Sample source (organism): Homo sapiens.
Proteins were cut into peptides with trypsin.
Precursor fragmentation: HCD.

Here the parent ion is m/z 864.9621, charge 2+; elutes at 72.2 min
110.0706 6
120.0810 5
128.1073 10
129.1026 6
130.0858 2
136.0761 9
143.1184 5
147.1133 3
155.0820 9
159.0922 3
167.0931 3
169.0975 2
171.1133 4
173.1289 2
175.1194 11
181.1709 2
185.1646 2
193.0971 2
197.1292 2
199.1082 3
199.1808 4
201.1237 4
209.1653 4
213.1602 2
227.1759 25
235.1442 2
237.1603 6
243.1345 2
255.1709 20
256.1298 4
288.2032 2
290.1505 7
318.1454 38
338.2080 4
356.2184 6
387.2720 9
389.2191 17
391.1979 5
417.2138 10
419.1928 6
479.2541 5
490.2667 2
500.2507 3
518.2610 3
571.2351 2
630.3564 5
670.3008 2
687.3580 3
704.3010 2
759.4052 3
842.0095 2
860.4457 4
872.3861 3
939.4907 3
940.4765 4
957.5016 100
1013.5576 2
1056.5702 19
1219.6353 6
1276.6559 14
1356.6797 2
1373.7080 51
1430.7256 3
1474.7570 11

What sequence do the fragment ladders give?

Precursor m/z = 864.9621, charge = 2+, neutral mass = 1727.910 Da.

y ladder as read from the C-terminus, with water plus a proton (19.018) as the base:
y1 175.1194: +156.1016 = R
y2 288.2032: +113.0838 = L/I
y3 387.2720: +99.0688 = V
y5 630.3564: +243.0844 = a gap that fits D + Q, or E + N, or G + W (order open)
y6 759.4052: +129.0488 = E
y7 860.4457: +101.0405 = T
y8 957.5016: +97.0559 = P
y9 1056.5702: +99.0686 = V
y10 1219.6353: +163.0651 = Y
y11 1276.6559: +57.0206 = G
y12 1373.7080: +97.0521 = P
y13 1474.7570: +101.0490 = T
The whole peptide (MH+) lies 254.16 above the last y ion, matching an unresolved gap

Take a proton (1.007) as the start and read the b series from the N-terminus:
b? 255.1709: +254.1636 = an unresolved gap
b? 356.2184: +101.0475 = T

Putting the steps together: {254.1636}TPGYVPTE{243.0844}VLR. This is not a full sequence. Mass does not tell L from I, so L stands for either.

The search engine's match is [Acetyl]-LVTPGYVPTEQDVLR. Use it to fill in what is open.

254.1636 = [Acetyl]-LV (calculated 254.163)
243.0844 = QD (calculated 243.086)
The peptide's calculated mass is 1727.909 Da.

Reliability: 99%
Peak annotations: [(175.1194, "y1"), (288.2032, "y2"), (387.2720, "y3"), (630.3564, "y5"), (759.4052, "y6"), (860.4457, "y7"), (957.5016, "y8"), (479.2541, "y8(2+)"), (1056.5702, "y9"), (1219.6353, "y10"), (1276.6559, "y11"), (1373.7080, "y12"), (687.3580, "y12(2+)"), (1474.7570, "y13"), (255.1709, "b2"), (356.2184, "b3"), (939.4907, "y8-H2O"), (940.4765, "y8-NH3"), (1356.6797, "y12-NH3"), (237.1603, "b2-H2O"), (338.2080, "b3-H2O"), (128.1073, "a1"), (227.1759, "a2"), (155.0820, "int(PG)"), (171.1133, "int(TP-CO)"), (173.1289, "int(VT-CO)"), (185.1646, "int(VL-CO)"), (197.1292, "int(VP)"), (199.1082, "int(TP)"), (201.1237, "int(VT)"), (213.1602, "int(VL)"), (256.1298, "int(TPG)"), (318.1454, "int(PGY)"), (417.2138, "int(PGYV)"), (419.1928, "int(TPGY)"), (571.2351, "int(PTEQD)"), (670.3008, "int(PTEQDV)"), (136.0761, "imm. Y")]